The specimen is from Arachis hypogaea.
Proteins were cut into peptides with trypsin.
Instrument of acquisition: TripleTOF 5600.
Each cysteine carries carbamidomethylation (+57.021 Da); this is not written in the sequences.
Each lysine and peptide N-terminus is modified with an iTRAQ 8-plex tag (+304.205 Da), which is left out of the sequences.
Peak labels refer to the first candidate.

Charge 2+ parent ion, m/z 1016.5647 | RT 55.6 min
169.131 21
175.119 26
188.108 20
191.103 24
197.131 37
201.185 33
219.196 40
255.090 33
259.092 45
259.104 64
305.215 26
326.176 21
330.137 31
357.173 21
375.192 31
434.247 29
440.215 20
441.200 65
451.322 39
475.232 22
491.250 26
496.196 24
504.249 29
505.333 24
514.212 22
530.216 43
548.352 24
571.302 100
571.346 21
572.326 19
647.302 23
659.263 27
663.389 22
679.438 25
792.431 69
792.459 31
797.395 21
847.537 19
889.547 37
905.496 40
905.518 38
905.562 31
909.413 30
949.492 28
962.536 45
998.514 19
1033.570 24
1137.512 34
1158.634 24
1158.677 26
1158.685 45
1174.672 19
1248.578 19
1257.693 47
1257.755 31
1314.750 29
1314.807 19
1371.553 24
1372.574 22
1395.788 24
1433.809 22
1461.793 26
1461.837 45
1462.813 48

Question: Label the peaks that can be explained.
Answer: 375.192 y3+, 571.302 y5+, 505.333 b2+, 663.389 b4+, 792.431 b5+, 905.518 b6+, 962.536 b7+, 1158.677 b9+, 1257.755 b10+, 1314.750 b11+, 1461.837 b12+, 357.173 y3-H2O+, 440.215 int(PVEN)

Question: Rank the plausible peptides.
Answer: SLASEIGPVVGFPVENL, probability 0.99

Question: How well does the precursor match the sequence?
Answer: Taking 1016.5670 as the calculated m/z, the error equals -2.3 ppm.